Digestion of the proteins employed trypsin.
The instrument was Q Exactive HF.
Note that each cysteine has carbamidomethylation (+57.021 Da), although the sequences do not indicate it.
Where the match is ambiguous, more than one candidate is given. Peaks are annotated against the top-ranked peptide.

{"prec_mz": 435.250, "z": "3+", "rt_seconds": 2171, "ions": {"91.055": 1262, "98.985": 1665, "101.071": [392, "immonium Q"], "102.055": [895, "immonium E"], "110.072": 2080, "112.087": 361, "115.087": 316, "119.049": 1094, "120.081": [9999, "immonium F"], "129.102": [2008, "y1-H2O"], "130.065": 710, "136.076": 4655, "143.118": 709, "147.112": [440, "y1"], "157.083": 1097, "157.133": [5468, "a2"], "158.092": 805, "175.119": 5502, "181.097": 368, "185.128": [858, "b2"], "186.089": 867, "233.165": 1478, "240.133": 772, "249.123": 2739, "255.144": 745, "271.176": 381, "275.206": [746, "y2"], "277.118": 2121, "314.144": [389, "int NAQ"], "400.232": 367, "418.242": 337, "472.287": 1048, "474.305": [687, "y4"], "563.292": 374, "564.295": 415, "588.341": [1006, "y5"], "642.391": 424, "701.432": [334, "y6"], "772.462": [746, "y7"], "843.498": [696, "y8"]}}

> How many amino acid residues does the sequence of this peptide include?
Its length is 12 residues.

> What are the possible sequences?
AIFEAAINAQKK
P(correct): 99%
Alternatives: none close

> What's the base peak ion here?
It is immonium F at m/z 120.081: the immonium ion of phenylalanine.

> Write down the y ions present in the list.
y1, y2, y4, y5, y6, y7 and y8.